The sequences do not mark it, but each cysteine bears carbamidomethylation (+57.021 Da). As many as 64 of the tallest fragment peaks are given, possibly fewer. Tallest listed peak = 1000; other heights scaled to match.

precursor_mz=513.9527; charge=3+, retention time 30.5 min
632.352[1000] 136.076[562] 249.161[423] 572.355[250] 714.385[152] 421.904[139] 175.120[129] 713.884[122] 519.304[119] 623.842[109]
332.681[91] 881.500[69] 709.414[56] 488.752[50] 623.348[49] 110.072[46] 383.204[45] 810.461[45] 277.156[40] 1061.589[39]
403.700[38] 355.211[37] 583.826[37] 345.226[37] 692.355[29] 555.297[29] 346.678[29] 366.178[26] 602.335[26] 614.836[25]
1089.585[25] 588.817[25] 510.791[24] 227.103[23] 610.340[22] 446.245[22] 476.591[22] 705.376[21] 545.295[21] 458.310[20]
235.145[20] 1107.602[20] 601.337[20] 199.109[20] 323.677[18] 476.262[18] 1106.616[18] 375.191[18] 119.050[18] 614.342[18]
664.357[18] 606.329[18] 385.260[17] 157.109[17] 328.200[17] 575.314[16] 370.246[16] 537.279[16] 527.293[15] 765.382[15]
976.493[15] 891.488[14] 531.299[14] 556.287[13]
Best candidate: IYPERATHGGLGLR [very high]
Chemical formula: C68H110N22O19
Precursor error: +2.9 ppm
Protein match: Neuropilin-1 (NRP1, O14786)
Neutral mass: 1538.836 Da
Fragment ions: y12^2+ at 632.352, Imm-Y at 136.076, a2 at 249.161, y6 at 572.355, y13^2+ iso1 at 714.385, y12^3+ at 421.904, y1 at 175.120, y13^2+ at 713.884, y10^2+ at 519.304, y12-NH3^2+ at 623.842, y9 at 881.500, y7 at 709.414, y12-H2O^2+ at 623.348, Imm-H at 110.072, internal PER at 383.204, y8 at 810.461, b2 at 277.156, y7^2+ at 355.211, y11^2+ at 583.826, y3 at 345.226, internal PERATH at 692.355, y10-NH3^2+ at 510.791, internal PE at 227.103, y13-NH3^2+ at 705.376, y4 at 458.310, internal PE-CO at 199.109, y1-H2O at 157.109, y3-NH3 at 328.200, y11-NH3^2+ at 575.314

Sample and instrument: The sample comes from Homo sapiens. Proteolysis was carried out with trypsin. MS2 fragmentation method: HCD.